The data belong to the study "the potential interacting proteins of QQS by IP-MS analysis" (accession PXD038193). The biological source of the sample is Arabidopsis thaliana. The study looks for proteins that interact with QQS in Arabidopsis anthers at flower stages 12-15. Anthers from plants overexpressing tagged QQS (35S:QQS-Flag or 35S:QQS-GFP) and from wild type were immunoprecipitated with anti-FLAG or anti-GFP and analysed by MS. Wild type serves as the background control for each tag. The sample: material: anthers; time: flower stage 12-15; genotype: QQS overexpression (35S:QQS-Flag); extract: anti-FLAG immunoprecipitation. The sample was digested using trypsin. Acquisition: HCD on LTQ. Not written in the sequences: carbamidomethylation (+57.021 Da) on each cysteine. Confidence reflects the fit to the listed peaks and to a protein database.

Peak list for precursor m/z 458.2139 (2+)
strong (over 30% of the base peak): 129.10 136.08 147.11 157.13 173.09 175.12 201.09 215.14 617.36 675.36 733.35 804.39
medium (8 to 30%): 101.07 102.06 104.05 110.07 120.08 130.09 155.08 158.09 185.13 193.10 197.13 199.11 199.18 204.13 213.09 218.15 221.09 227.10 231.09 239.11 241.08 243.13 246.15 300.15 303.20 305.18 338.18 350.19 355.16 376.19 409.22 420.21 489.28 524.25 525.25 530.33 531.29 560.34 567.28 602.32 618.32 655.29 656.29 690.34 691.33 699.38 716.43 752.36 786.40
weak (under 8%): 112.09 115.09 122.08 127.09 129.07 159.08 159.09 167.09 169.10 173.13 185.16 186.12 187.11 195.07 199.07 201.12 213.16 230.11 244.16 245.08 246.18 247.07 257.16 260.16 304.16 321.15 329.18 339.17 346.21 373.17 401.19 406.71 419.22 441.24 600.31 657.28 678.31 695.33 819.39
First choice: YGQFDSAK
How sure: 0.99
Modifications: none | Chemical formula: C41H58N10O14 | Intensity explained: 20% | Backbone bonds with an ion: 7 of 7 | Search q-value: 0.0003 | Neutral mass: 914.413 Da
Marked peaks:
- 101.07: immonium Q
- 120.08: immonium F
- 129.10: y(1)-H2O
- 130.09: y(1)-NH3
- 136.08: immonium Y
- 147.11: y(1)
- 193.10: a(2)
- 218.15: y(2)
- 221.09: b(2)
- 305.18: y(3)
- 321.15: a(3)
- 420.21: y(4)
- 567.28: y(5)
- 678.31: y(6)-NH3
- 695.33: y(6)
- 752.36: y(7)